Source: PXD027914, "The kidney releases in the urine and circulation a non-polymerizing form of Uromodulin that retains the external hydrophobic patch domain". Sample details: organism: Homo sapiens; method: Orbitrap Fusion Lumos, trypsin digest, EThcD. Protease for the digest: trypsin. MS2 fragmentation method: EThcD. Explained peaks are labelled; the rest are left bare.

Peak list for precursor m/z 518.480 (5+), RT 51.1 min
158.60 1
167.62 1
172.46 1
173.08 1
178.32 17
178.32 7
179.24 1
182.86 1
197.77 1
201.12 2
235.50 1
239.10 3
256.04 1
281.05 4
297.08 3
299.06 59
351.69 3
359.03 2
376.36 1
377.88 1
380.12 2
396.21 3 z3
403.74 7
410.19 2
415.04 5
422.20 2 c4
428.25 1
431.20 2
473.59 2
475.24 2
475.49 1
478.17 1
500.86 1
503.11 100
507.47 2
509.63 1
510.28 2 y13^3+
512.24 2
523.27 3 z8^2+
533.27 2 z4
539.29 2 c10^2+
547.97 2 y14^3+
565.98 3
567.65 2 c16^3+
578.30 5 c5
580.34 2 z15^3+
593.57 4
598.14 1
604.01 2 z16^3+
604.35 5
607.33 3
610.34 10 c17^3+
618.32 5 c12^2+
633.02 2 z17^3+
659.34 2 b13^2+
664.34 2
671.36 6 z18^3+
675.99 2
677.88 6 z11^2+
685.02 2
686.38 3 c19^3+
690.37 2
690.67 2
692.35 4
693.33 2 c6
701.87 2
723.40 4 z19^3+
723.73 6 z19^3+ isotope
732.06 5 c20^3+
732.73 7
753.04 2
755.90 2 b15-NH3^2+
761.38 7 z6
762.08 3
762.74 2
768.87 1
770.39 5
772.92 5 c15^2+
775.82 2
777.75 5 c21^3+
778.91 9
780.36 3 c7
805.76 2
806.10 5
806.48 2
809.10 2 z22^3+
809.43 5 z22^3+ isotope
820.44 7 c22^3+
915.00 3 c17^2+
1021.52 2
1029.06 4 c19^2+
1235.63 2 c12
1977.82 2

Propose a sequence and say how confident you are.
FAADRDSALITGVPIRQEVHHQK
Match probability: 99%

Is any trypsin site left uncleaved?
2 left uncut: after R5 and R16.

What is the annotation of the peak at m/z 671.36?
That's z18^3+ at m/z 671.36, in other words the last 18 residues (DSALITGVPIRQEVHHQK), charge 3+.

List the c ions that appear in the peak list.
c4, c5, c6, c7, c10, c12, c15, c16, c17, c19, c20, c21 and c22.

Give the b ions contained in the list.
b13.